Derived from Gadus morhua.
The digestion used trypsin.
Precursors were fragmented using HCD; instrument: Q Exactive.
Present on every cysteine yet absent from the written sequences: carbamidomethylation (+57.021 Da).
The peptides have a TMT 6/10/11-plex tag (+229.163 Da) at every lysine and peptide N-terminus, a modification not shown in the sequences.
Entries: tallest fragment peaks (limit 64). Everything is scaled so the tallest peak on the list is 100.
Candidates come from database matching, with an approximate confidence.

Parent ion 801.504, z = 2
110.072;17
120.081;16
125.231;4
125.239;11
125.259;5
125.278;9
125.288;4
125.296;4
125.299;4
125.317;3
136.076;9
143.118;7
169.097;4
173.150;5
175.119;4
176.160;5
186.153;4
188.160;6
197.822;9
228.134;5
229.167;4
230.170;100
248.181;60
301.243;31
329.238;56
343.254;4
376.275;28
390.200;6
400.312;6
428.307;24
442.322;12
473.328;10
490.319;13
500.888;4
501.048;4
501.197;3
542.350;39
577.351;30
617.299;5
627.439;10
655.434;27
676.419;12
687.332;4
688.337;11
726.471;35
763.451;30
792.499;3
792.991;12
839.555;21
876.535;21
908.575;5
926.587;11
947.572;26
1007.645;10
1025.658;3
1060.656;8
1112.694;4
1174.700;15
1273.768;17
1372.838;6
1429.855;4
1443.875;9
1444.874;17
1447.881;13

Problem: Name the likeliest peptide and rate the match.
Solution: VVNLALSVSNK (firm)

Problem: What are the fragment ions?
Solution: tag ion 230.17, b_1 329.24, b_3 542.35, b_5 726.47, a_1 301.24, y_3 577.35, y_5 763.45, y_1 376.28, b_4 655.43, y_7 947.57, b_2 428.31, y_6 876.54, b_6 839.56, y_10 1273.77, y_9 1174.70, y_2 490.32, parent-17^2 792.99, y_4 676.42, b_7 926.59, b_8-18 1007.65, a_4 627.44, y_8 1060.66, a_2 400.31, b_7-18 908.58, NL internal 228.13, b_9 1112.69, b_8 1025.66, parent-18^2 792.50

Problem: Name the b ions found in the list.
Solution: b1, b2, b3, b4, b5, b6, b7, b8 and b9.

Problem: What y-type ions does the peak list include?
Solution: y1, y2, y3, y4, y5, y6, y7, y8, y9 and y10.

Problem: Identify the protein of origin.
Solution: Desmoglein 2 (dsg2l, A0A8C5B8F8), residues 323 to 333.

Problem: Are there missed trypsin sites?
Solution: The peptide contains none.